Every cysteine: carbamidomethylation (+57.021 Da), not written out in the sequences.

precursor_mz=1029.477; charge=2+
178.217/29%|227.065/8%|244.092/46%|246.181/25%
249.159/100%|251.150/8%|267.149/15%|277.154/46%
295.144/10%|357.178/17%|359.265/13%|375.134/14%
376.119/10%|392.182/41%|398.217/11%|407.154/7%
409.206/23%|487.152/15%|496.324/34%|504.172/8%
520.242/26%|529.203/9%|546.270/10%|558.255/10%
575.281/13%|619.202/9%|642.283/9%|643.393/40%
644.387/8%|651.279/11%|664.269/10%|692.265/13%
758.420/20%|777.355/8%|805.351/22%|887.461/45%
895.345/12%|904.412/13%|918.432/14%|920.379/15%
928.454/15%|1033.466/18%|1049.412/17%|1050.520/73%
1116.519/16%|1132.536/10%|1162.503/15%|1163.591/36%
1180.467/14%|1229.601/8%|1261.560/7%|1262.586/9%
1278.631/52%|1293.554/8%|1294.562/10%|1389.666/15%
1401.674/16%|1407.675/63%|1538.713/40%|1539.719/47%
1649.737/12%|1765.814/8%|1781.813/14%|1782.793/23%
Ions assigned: 246.18 -> y2 +VK; 359.27 -> y3 +I; 496.32 -> y4 +H; 643.39 -> y5 +F; 758.42 -> y6 +D; 887.46 -> y7 +E; 1050.52 -> y8 +Y; 1278.63 -> y10 +DL; 1407.68 -> y11 +E; 1538.71 -> y12 +M; 1781.81 -> y14 +DQ; 277.15 -> b2 +YL; 392.18 -> b3 +D; 520.24 -> b4 +Q; 651.28 -> b5 +M; 895.35 -> b7 +ED; 1389.67 -> y11-H2O; 1649.74 -> y13-NH3; 249.16 -> a2; 244.09 -> internal DQ; 251.15 -> internal HI; 357.18 -> internal LDQ; 375.13 -> internal DQM; 376.12 -> internal MED; 398.22 -> internal FHI; 504.17 -> internal DQME; 529.20 -> internal EDFH; 1539.72 -> y12+i
Assignment: YLDQMEDLYEDFHIVK (99%)
Modified residues: none
Calculated monoisotopic mass: 2056.9452 Da
Intensity explained: 64%
Bonds covered: 13 of 15
From protein: ATPase GET3 (GET3, O43681)
Location: 302-317
Taxon: Homo sapiens
Observed mass: 2056.939 Da
Residues whose order the peaks leave open: Y1-L2, V15-K16

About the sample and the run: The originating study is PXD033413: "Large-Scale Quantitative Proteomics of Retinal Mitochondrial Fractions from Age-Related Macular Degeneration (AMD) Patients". The sample was sourced from Homo sapiens. The sample: material: retinal pigment epithelium, organelle-enriched fraction; clinical group: no AMD (Minnesota Grading System stage 1). Digest: trypsin. The experiment used Orbitrap Fusion Lumos as its mass spectrometer.